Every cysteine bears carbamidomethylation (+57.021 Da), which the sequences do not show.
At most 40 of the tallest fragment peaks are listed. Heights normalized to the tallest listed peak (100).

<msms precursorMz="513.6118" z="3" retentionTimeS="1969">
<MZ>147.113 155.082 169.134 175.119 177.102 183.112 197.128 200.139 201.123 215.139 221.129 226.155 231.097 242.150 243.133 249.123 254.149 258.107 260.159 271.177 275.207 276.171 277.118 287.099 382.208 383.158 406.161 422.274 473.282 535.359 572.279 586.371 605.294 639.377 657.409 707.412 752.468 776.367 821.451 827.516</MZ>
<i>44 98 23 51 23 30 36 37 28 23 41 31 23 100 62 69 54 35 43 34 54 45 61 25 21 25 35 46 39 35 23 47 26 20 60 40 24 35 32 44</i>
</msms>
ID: AKFEELNGDLFKK (confidence 99%)
PTMs: none | Monoisotopic mass: 1537.8140 Da | Precursor error: -0.3 ppm | Matched intensity: 25% | From protein: Endoplasmic reticulum chaperone BiP (MMYC01_200047, A0A150ASS0) | Taxon: Madurella mycetomatis | Observed mass: 1537.814 Da | Order taken from the database: A1-K2, F3-E5, G8-D9
Annotation: y1 (147.11) | b2-NH3 (183.11) | b2 (200.14) | y2 (275.21) | internal-NGD (287.10) | internal-FEE (406.16) | y3 (422.27) | y4 (535.36) | b5 (605.29) | y6 (707.41) | y7 (821.45)

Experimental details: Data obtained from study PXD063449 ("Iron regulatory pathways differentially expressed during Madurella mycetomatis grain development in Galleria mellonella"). This one is from Madurella mycetomatis. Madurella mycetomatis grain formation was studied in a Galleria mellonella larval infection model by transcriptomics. Digestion was done with trypsin. Mass spectrometer: Q Exactive. Fragmentation method: HCD.